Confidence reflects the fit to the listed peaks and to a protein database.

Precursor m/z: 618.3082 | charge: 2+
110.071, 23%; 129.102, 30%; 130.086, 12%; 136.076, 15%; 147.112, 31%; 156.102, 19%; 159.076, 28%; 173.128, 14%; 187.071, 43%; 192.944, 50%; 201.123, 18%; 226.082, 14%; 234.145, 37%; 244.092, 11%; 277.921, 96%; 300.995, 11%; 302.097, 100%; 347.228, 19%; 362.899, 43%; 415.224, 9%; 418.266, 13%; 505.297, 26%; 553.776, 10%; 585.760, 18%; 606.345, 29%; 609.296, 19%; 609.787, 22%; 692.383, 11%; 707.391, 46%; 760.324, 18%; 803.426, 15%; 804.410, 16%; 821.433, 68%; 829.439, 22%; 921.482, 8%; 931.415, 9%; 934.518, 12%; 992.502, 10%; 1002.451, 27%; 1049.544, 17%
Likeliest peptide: DADLNTTSAK(+72.02)K - 90%
PTMs: lactylation on K10 | Monoisotopic mass: 1234.6041 Da | Mass error: -1.8 ppm | Bonds covered: 9 of 10 | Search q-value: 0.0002
Matched peaks: 147.11 (y1 +K), 347.23 (y2 +K(+72.02)), 418.27 (y3 +A), 505.30 (y4 +S), 606.35 (y5 +T), 707.39 (y6 +T), 821.43 (y7 +N), 934.52 (y8 +L), 1049.54 (y9 +D), 187.07 (b2 +DA), 302.10 (b3 +D), 129.10 (y1-H2O), 130.09 (y1-NH3), 803.43 (y7-H2O), 804.41 (y7-NH3), 159.08 (a2)

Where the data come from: Sample origin: Frankliniella sp. BIOUG14947-G11. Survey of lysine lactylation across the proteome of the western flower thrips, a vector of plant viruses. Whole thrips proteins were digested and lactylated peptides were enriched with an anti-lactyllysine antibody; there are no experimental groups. Sample conditions: material: whole insect; extract: anti-lactyllysine immunoaffinity enrichment. The sample was digested using trypsin. Mass spectrometer: Q Exactive HF. Fragmentation method: HCD.